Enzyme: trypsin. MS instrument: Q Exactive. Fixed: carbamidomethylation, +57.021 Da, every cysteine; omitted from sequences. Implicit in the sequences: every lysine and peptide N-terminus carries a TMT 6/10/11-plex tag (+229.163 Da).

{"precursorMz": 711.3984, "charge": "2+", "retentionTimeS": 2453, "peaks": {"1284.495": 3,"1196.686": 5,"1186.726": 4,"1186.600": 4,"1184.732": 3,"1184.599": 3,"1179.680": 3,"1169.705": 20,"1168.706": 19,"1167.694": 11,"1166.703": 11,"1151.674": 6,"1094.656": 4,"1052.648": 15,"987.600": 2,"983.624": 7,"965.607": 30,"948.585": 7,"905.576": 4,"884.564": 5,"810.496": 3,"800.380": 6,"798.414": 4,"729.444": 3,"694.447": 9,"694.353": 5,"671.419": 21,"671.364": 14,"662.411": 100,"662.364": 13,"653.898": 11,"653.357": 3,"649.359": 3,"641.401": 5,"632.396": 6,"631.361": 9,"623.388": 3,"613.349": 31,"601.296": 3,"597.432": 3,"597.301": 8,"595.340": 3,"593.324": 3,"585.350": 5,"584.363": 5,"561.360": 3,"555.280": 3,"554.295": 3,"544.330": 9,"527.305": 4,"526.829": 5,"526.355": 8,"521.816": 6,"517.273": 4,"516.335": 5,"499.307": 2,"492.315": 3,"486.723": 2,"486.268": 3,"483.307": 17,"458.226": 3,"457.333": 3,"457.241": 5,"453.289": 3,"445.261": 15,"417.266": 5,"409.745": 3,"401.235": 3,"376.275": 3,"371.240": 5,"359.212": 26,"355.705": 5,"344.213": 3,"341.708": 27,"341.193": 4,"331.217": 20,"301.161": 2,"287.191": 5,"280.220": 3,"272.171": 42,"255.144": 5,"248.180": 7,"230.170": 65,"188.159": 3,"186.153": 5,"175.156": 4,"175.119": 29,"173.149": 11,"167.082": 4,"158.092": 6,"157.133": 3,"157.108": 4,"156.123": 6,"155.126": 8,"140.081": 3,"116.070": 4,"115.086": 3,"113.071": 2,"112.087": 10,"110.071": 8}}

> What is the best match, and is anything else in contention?
EPAKVS[+79.9663]PR, 99%

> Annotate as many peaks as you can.
y1+ 175.119, y2+ 272.171, b1+ 359.212, b3+ 527.305, b4+ 884.564, b5+ 983.624, b5++ 492.315, y1-H2O+ 157.108, y1-NH3+ 158.092, y2-NH3+ 255.144, y3-H3PO4+ 341.193, b5-H2O+ 965.607, b5-H2O++ 483.307, b6-H3PO4+ 1052.648, b6-H3PO4++ 526.829, a1+ 331.217, a3+ 499.307, parent-H3PO4++ 662.411, int. PAK 526.355, imm. R-NH3 112.087, tag ion 230.170

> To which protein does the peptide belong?
Synaptopodin (SYNPO, Q8N3V7), residues 823 to 830.

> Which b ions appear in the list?
b1, b3, b4 and b5.

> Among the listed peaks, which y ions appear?
y1 and y2.